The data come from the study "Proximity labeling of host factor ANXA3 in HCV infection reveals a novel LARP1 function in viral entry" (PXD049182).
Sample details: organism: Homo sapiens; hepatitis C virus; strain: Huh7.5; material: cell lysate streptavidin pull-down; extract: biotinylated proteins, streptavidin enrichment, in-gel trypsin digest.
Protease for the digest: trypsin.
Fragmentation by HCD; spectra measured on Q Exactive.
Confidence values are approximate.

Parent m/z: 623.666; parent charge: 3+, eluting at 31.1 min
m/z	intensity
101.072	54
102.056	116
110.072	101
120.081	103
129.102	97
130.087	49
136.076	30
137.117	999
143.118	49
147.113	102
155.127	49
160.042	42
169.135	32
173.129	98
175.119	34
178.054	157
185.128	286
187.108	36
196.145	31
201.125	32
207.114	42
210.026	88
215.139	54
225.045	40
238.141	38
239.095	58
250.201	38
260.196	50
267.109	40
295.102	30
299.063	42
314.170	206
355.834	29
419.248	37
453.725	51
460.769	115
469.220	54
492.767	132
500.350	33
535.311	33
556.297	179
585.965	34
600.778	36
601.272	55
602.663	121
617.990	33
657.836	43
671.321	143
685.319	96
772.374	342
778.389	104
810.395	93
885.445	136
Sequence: LK[Label:13C(6)15N(2)]NK[Label:13C(6)15N(2)]HEAM[Oxidation]ITDLEER[Label:13C(6)15N(4)] - 98%
Modified residues: a heavy SILAC label on K2, a heavy SILAC label on K4, oxidation on M8 and a heavy SILAC label on R15
Calculated mass: 1867.9672 Da
Backbone bonds with an ion: 10 of 14
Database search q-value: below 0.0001
Ions assigned: 185.13: y1, 314.17: y2, 556.30: y4, 671.32: y5, 772.37: y6, 885.45: y7, 685.32: y11 2+, 810.40: y13 2+, 585.97: y14 3+, 250.20: b2, 500.35: b4, 419.25: b7 2+, 492.77: b8 2+, 617.99: precursor-NH3 3+, 102.06: Imm-E, 110.07: Imm-H